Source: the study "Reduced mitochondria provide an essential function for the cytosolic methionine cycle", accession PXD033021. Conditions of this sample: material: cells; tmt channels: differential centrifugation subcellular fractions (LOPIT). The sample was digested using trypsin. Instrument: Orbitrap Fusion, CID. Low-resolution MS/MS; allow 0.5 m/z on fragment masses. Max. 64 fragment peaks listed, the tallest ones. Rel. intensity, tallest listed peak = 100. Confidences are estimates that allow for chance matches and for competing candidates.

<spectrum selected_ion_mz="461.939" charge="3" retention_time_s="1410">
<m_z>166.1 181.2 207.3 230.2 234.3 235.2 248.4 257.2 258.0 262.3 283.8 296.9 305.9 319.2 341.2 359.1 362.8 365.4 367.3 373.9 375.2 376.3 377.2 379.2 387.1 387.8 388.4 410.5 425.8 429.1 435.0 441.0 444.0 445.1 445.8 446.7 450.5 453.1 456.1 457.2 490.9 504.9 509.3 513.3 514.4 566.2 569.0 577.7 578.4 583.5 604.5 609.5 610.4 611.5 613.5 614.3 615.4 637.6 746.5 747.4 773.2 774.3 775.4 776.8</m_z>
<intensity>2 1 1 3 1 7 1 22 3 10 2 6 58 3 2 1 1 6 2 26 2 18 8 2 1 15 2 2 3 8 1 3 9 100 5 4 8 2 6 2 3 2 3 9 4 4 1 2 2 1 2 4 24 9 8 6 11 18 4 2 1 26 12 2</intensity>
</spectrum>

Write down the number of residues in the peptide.
The peptide is 8 residues long.

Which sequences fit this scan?
[TMT6plex]-HAQAHPHK[TMT6plex]
Chance of being right: 0.99

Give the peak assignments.
257.2 = y2++, 305.9 = y3++, 319.2 = b4++, 376.3 = y1, 387.8 = b5++, 504.9 = b7++, 509.3 = y7++, 513.3 = y2, 610.4 = y3, 611.5 = y3 isotope, 774.3 = b5, 775.4 = b5 isotope

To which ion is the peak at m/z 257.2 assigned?
The peak at m/z 257.2 is the ion y2++, which here means the last 2 residues (HK), charge 2+.

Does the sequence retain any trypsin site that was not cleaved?
The peptide contains none.

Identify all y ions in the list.
y1, y2, y3 and y7.